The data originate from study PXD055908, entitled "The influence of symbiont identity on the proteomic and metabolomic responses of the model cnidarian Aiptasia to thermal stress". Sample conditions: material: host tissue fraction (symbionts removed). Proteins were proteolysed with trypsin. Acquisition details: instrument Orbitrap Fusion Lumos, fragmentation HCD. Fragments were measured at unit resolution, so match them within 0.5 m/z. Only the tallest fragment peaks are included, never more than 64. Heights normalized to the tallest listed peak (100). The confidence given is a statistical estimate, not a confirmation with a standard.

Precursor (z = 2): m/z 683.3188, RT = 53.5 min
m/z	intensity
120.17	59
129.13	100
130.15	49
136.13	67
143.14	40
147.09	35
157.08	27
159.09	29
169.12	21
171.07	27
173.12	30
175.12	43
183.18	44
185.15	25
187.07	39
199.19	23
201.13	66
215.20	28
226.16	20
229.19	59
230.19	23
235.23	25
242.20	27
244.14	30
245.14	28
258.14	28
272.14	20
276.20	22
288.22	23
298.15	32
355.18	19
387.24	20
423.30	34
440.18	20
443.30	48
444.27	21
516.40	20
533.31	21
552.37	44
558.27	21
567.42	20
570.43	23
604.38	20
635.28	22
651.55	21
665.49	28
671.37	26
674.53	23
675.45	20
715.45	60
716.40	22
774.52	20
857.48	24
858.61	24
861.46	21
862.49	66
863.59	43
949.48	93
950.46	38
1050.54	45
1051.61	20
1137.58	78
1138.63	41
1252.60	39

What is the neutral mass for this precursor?
Neutral mass: 1364.623 Da; formula: (m/z − 1.00728) × 2.

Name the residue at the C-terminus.
Arginine, symbol R.

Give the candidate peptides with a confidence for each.
LDSTSFYETFR
Certainty: 99%

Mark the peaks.
y(1) at 175.12; y(3) at 423.30; y(4) at 552.37; y(5) at 715.45; y(6) at 862.49; y(7) at 949.48; y(8) at 1050.54; y(9) at 1137.58; y(10) at 1252.60; b(2) at 229.19; y(1)-18 at 157.08; b(3)-18 at 298.15; a(2) at 201.13; a(3) at 288.22; prec-18^2 at 674.53; F immonium at 120.17; Y immonium at 136.13; y(5) iso1 at 716.40; y(6) iso1 at 863.59; y(7) iso1 at 950.46; y(8) iso1 at 1051.61; y(9) iso1 at 1138.63

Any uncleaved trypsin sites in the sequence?
None present.

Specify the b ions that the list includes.
b2.

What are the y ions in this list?
y1, y3, y4, y5, y6, y7, y8, y9 and y10.